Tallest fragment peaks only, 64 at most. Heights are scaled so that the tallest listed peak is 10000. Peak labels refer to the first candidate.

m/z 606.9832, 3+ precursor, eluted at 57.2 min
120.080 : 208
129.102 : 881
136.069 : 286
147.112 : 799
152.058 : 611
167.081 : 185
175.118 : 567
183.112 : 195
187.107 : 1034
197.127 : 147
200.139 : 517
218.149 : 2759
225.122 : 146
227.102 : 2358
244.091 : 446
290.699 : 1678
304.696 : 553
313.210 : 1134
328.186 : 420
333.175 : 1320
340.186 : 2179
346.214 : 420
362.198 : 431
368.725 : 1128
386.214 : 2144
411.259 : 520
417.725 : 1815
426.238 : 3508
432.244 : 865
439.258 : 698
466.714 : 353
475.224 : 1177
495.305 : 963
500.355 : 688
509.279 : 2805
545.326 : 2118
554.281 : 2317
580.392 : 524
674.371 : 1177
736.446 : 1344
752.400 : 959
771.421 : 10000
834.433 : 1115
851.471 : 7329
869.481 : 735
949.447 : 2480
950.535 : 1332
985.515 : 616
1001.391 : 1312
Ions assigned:
y7+ 771.421
b8-H3PO4+ 851.471
b8-H3PO4++ 426.238
y2+ 218.149
b8+ 949.447
internal PE 227.102
internal PELVD 554.281
internal PEL 340.186
y7++ 386.214
y5+ 545.326
b7-H3PO4+ 736.446
b9-H3PO4+ 950.535
y3+ 333.175
b8++ 475.224
y6+ 674.371
b7-H3PO4++ 368.725
b5-H3PO4+ 495.305
a2+ 129.102
y4+ 432.244
y1+ 147.112
y9+ 985.515
b6-H3PO4++ 304.696
y2-H2O+ 200.139
internal QD 244.091
internal LVD 328.186
b8-NH3++ 466.714
internal VP 197.127
Interpretation: VGRLS[+79.9663]LQDVPELVDAK
Est. probability: 99%
Calculated monoisotopic mass: 1817.9288 Da
Error: -0.6 ppm
Explained intensity: 74%
Bond coverage: 9 of 15
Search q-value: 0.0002
Taxon: Homo sapiens
Observed mass: 1817.928 Da
Order not fixed by the main ion series: V1-Q7

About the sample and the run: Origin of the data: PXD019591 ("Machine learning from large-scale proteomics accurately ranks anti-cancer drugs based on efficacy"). Organism of origin: Homo sapiens. Experimental condition: material: cancer cell line. Proteins were proteolysed with trypsin. The mass spectrometer was Q Exactive Plus.